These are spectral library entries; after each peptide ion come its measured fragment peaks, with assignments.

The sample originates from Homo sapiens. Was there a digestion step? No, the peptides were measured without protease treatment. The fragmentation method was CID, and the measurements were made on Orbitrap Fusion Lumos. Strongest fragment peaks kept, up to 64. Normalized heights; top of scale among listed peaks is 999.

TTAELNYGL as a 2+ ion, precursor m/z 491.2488
151.080 [37]
178.254 [43]
178.263 [124]
189.123 [40] "y2"
201.123 [33]
219.134 [54]
221.092 [31]
231.081 [43]
242.150 [257]
243.134 [75]
249.092 [68]
260.160 [129]
287.143 [82]
301.095 [999]
301.140 [254]
303.103 [114]
303.138 [34]
305.154 [37]
319.105 [68]
352.186 [137] "y3"
355.233 [48]
356.216 [31]
361.085 [130]
361.713 [644]
373.244 [154]
379.096 [38]
384.735 [66]
391.666 [32]
391.743 [83]
403.182 [89] "b4"
408.179 [32]
414.133 [54]
425.703 [32]
425.742 [300]
426.219 [68]
432.143 [111]
435.159 [183]
446.290 [31]
446.899 [47]
460.723 [74]
466.229 [430] "y4"
469.730 [266]
471.216 [95]
473.179 [49]
473.269 [79]
473.345 [40]
473.734 [78]
474.298 [557]
496.251 [88]
498.255 [63] "b5-H2O"
509.065 [39]
516.266 [367] "b5"
573.290 [34]
579.314 [89] "y5"
609.335 [517]
630.308 [155] "b6"
671.421 [39]
722.423 [260]
762.419 [69]
793.373 [61] "b7"
833.372 [36] "b8-NH3"
850.393 [63] "b8"
850.475 [121]
851.409 [66]
ID confidence: confident, 99%

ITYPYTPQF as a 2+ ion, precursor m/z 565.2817
151.079 [42]
151.087 [54]
166.086 [25] "y1"
178.257 [143]
219.076 [25]
226.118 [27] "internal PQ"
295.164 [21]
301.191 [51]
330.108 [24]
343.717 [83]
360.192 [145] "b3-H2O"
378.202 [77] "b3"
386.242 [147]
391.197 [963] "y3"
417.716 [110]
428.770 [139]
433.711 [116]
437.268 [129]
448.306 [25]
471.295 [165]
477.207 [23]
479.795 [109]
482.743 [70]
490.811 [22]
492.244 [262] "y4"
499.741 [21]
499.812 [104]
500.243 [86]
506.222 [54]
506.269 [22]
513.823 [359]
515.241 [112]
522.322 [158]
530.189 [21]
534.232 [22]
543.224 [80]
546.738 [25]
547.211 [51]
547.251 [67]
547.768 [57]
548.337 [140]
617.120 [27]
628.212 [28]
638.318 [310] "b5"
664.420 [25]
712.362 [29]
721.351 [134] "b6-H2O"
734.349 [48] "y6-H2O"
739.366 [999] "b6"
750.392 [28]
752.363 [310] "y6"
782.482 [21]
831.398 [53]
834.427 [67]
836.414 [74] "b7"
850.421 [24]
866.415 [28]
870.533 [23]
885.535 [56]
893.389 [51]
897.412 [75] "y7-H2O"
964.478 [368] "b8"
999.477 [62]
1029.474 [23]
ID confidence: confident, 99%

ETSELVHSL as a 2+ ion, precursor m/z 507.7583
151.085 [20]
175.108 [41]
178.260 [47]
185.092 [16]
199.071 [117] "internal SE-H2O"
213.087 [31] "b2-H2O"
217.081 [68] "internal SE"
219.134 [49] "y2"
225.098 [22] "internal HS"
231.097 [29] "b2"
237.134 [24] "internal VH"
282.109 [21]
300.119 [36] "b3-H2O"
310.187 [24]
330.165 [76] "internal SEL"
338.183 [98] "y3-H2O"
356.192 [999] "y3"
375.224 [51]
376.153 [48]
383.707 [48] "y7-H2O++"
392.713 [80] "y7++"
393.140 [165]
395.226 [33]
398.167 [23]
401.166 [30]
411.150 [300]
416.176 [38]
425.200 [34]
429.161 [396] "b4-H2O"
437.250 [96] "y4-H2O"
455.261 [852] "y4"
467.735 [22]
471.737 [49]
475.750 [47]
480.743 [139]
489.748 [258]
501.286 [22]
514.250 [42]
524.235 [85]
542.245 [605] "b5-H2O"
550.334 [33] "y5-H2O"
556.344 [17]
560.256 [30] "b5"
568.345 [940] "y5"
600.334 [83]
613.321 [60]
623.304 [38]
641.315 [614] "b6-H2O"
648.321 [19]
659.324 [68] "b6"
660.303 [31]
697.389 [65] "y6"
766.408 [17] "y7-H2O"
778.373 [77] "b7-H2O"
783.397 [30]
784.419 [161] "y7"
796.384 [18] "b7"
802.467 [45]
823.361 [120]
841.405 [95]
847.396 [25]
849.394 [29]
865.405 [59] "b8-H2O"
880.382 [54]
ID confidence: confident, 99%

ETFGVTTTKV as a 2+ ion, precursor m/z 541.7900
151.082 [130]
166.086 [77]
178.258 [294]
182.081 [227]
246.181 [73] "y2"
251.102 [64]
269.113 [324]
270.192 [60]
304.178 [64]
347.229 [60] "y3"
414.234 [136]
417.175 [202] "b4-H2O"
426.745 [58] "y8++"
430.231 [63]
432.244 [534] "internal TTTK"
433.255 [809]
433.729 [112]
442.734 [533]
446.215 [322]
448.277 [105] "y4"
449.202 [104]
459.724 [162]
460.212 [377]
467.213 [556]
474.245 [212] "b9-H2O++"
483.247 [123] "b9++"
488.250 [234]
497.252 [73]
510.768 [71]
514.775 [155]
516.245 [954] "b5-H2O"
522.280 [58]
523.780 [206]
524.221 [159]
524.267 [999]
549.324 [895] "y5"
617.292 [97] "b6-H2O"
617.341 [730]
633.290 [89]
651.298 [590]
680.363 [60]
684.341 [54]
700.330 [67]
705.419 [142] "y7"
713.347 [56]
761.394 [156]
791.323 [123]
801.378 [155]
806.335 [110]
814.359 [111]
815.440 [655]
819.388 [88] "b8-H2O"
837.398 [62] "b8"
843.424 [172]
852.477 [114] "y8"
884.381 [61]
884.466 [77]
902.473 [851]
919.419 [534]
937.486 [94]
947.480 [192] "b9-H2O"
956.509 [193]
965.490 [93] "b9"
966.494 [97] "b9 M+1"
ID confidence: confident, 99%

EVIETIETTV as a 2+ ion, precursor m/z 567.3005
151.084 [44]
178.256 [61]
178.266 [27]
201.123 [32] "a2"
203.102 [32] "internal TT"
219.134 [100] "y2"
229.118 [35] "b2"
243.134 [40] "internal IE"
245.138 [42]
258.144 [22]
296.197 [44]
302.170 [38] "y3-H2O"
320.181 [187] "y3"
324.191 [140] "b3-H2O"
342.202 [59] "b3"
344.181 [30] "internal IET"
395.191 [35]
413.203 [93]
431.213 [139] "y4-H2O"
435.234 [36]
444.239 [56]
449.224 [999] "y4"
453.234 [128] "b4-H2O"
457.171 [47]
471.244 [88] "b4"
481.744 [30]
490.750 [151]
499.755 [742]
508.760 [154]
526.287 [38]
528.268 [23]
531.207 [27]
531.279 [59]
536.274 [48]
539.243 [36]
540.285 [201]
544.216 [80]
544.297 [95] "y5-H2O"
549.218 [368]
549.290 [730]
572.294 [30] "b5"
627.333 [42]
645.345 [115] "y6-H2O"
649.354 [59]
663.356 [153] "y6"
667.366 [389] "b6-H2O"
676.378 [22]
685.376 [996] "b6"
729.442 [24]
756.376 [59]
774.388 [93] "y7-H2O"
792.399 [194] "y7"
796.410 [55] "b7-H2O"
814.419 [361] "b7"
869.449 [51]
887.471 [42] "y8-H2O"
897.454 [83] "b8-H2O"
902.476 [47]
905.483 [33] "y8"
915.466 [190] "b8"
951.499 [37]
980.494 [66]
998.503 [163] "b9-H2O"
1016.515 [233] "b9"
ID confidence: confident, 99%